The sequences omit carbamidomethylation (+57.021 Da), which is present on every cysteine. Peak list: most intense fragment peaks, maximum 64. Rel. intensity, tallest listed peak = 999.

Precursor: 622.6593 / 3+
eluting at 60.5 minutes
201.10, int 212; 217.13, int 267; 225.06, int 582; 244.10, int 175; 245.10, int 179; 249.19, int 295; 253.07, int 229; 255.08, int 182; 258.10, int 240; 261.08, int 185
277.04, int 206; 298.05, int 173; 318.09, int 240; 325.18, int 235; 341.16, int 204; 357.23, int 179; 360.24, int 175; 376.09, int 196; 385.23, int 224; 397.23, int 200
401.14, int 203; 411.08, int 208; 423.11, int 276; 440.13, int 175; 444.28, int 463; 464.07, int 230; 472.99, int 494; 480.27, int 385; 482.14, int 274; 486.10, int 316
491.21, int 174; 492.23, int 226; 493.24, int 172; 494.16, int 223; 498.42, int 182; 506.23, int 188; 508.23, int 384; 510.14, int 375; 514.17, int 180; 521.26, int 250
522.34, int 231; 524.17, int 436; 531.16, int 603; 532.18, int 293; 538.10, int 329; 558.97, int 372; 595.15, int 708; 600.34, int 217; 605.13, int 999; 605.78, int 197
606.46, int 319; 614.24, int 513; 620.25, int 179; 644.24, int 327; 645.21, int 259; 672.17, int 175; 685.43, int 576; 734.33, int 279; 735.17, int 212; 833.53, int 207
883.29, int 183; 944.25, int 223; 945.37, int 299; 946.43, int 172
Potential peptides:
1. VAFIGAGSMAEGMISGIVR 70%
Neutral mass: 1864.956 Da
Matched peaks:
- 318.09: b3
- 444.28: y4
- 514.17: y5-NH3
- 531.16: y5
- 644.24: y6

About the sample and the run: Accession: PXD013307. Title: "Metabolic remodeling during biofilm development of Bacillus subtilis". Sample: Bacillus subtilis subsp. subtilis NCIB 3610 = ATCC 6051 = DSM 10. Digested with trypsin. Fragmentation by HCD. Fragment tolerance: 0.5 m/z.